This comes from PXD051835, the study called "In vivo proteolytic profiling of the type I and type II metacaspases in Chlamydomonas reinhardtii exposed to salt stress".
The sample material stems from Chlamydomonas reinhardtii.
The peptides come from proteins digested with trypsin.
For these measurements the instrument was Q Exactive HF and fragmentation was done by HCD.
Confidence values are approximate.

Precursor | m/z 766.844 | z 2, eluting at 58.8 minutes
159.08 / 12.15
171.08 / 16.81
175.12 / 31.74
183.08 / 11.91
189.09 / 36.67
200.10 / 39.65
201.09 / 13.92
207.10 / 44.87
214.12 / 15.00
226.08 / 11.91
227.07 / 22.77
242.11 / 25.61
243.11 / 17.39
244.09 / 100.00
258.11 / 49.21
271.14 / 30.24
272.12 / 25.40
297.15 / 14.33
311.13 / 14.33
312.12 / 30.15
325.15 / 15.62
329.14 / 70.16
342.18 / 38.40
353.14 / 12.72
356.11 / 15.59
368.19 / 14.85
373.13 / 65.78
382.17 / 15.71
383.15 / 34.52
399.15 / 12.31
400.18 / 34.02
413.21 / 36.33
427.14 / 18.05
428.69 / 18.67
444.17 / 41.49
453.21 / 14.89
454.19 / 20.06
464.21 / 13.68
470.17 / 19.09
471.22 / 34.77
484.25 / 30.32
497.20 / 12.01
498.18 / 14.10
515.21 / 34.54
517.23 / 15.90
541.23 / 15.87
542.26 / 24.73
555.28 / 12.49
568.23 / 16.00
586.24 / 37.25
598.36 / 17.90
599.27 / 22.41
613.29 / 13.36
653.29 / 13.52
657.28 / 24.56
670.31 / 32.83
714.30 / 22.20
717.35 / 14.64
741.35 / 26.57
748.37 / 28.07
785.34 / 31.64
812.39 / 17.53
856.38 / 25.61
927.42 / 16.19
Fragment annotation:
244.09,b2
329.14,int(QEA)
373.13,b3
207.10,y2
444.17,b4
200.10,int(AAG)
342.18,int(AAAQ)
586.24,b6
189.09,y2-18
515.21,b5
400.18,int(QEAA)
785.34,b9
271.14,int(AAQ)
856.38,b10
272.12,int(EAA)
657.28,b7
227.07,b2-17
714.30,b8
427.14,b4-17
927.42,b11
568.23,b6-18
517.23,y5-18
356.11,b3-17
214.12,int(AAA)
311.13,int(QEA-18)
498.18,b5-17
497.20,b5-18
226.08,b2-18
Putative peptide: DQEAAAAGAAAAQEAST (prob. 0.99)
PTMs: none
Calculated monoisotopic mass: 1531.6750 Da
Bonds covered: 11 of 16
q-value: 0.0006
Organism: Chlamydomonas reinhardtii
Order not shown by the fragments: D1-Q2, A12-A15, S16-T17